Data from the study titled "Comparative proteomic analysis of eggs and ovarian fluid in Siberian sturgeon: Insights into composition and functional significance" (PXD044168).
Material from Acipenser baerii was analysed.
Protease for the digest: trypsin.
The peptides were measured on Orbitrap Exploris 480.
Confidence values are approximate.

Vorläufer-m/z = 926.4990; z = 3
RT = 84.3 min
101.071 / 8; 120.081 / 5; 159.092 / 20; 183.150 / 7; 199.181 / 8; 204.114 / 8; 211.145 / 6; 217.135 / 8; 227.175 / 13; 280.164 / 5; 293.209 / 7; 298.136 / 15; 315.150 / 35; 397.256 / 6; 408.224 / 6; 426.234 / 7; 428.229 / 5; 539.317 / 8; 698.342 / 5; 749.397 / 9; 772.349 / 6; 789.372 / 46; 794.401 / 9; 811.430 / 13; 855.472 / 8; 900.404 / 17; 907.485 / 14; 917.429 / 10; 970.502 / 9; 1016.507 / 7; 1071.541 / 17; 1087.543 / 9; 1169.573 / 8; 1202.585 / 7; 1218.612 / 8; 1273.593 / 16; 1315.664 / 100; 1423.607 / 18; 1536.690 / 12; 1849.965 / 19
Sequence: LLINNNEIPLSQLPFTDSSGNIHIK
Confidence in the match: 90%
Runners-up: n/a
Modified residues: none
Chemical formula: C124H201N33O39
Monoisotopic mass: 2776.4759 Da
Precursor error: -0.3 ppm
Explained intensity: 43%
Bond coverage: 8 of 24
Precursor neutral mass: 2776.475 Da
Fragment annotation:
imm Q 101.071
imm F 120.081
a2+ 199.181
b2+ 227.175
y3+ 397.256
internal PLSQ 426.234
internal PLSQL 539.317
b7-NH3+ 794.401
b7+ 811.430
y8+ 855.472
b8-NH3+ 907.485
y9+ 970.502
y10+ 1071.541
y11+ 1218.612
y12+ 1315.664